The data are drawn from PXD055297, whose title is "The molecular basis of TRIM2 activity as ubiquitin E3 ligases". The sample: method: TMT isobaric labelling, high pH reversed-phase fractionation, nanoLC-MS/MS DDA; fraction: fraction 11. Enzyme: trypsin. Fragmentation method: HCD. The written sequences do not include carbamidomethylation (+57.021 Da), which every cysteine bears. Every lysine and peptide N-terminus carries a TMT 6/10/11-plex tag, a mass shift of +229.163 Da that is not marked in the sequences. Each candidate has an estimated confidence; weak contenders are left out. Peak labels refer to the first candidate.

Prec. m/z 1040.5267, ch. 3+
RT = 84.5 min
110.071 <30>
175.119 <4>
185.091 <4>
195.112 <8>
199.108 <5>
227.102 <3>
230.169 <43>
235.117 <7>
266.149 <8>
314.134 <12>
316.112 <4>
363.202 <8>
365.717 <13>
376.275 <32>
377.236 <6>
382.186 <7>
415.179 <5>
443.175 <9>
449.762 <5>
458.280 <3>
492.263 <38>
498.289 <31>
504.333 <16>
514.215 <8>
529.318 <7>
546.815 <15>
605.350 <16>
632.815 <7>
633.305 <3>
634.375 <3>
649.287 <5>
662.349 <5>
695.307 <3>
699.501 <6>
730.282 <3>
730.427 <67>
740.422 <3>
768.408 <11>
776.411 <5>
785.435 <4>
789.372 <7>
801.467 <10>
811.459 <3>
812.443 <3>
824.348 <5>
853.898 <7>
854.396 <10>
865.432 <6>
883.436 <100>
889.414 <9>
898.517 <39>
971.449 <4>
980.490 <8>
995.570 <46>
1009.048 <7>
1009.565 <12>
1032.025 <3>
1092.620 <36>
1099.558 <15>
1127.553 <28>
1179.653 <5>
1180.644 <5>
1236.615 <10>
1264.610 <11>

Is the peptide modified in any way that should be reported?
No, nothing to report.

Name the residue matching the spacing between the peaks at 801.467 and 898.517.
The residue matching the gap of 97.050 is proline (P), residue mass 97.053.

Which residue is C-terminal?
Lysine [K].

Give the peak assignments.
376.275 -> y1, 504.333 -> y2, 730.427 -> y4, 365.717 -> y4²⁺, 801.467 -> y5, 898.517 -> y6, 449.762 -> y6²⁺, 995.570 -> y7, 498.289 -> y7²⁺, 1092.620 -> y8, 546.815 -> y8²⁺, 1179.653 -> y9, 377.236 -> b1, 492.263 -> b2, 605.350 -> b3, 768.408 -> b4, 883.436 -> b5, 980.490 -> b6, 1127.553 -> b7, 1264.610 -> b8, 632.815 -> b8²⁺, 789.372 -> b11²⁺, 853.898 -> b12²⁺, 889.414 -> b13²⁺, 865.432 -> b5-H2O, 1099.558 -> a7, 1236.615 -> a8, 185.091 -> internal SP, 195.112 -> internal PP, 199.108 -> internal PT, 227.102 -> internal PE, 235.117 -> internal HP, 266.149 -> internal PPA, 314.134 -> internal PTD, 316.112 -> internal DEA, 363.202 -> internal PPPA, 382.186 -> internal PFH, 443.175 -> internal PTDE, 514.215 -> internal PTDEA, 110.071 -> immonium H, 230.169 -> whole tag, 854.396 -> b12²⁺ iso1

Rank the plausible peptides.
FDIYDPFHPTDEAYSPPPAPEQK
How sure: very likely, 90%

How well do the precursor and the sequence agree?
We calculate m/z 1040.5183, so the error is +8.1 ppm.

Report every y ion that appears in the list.
y1, y2, y4, y5, y6, y7, y8 and y9.

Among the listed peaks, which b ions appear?
b1, b2, b3, b4, b5, b6, b7, b8, b11, b12 and b13.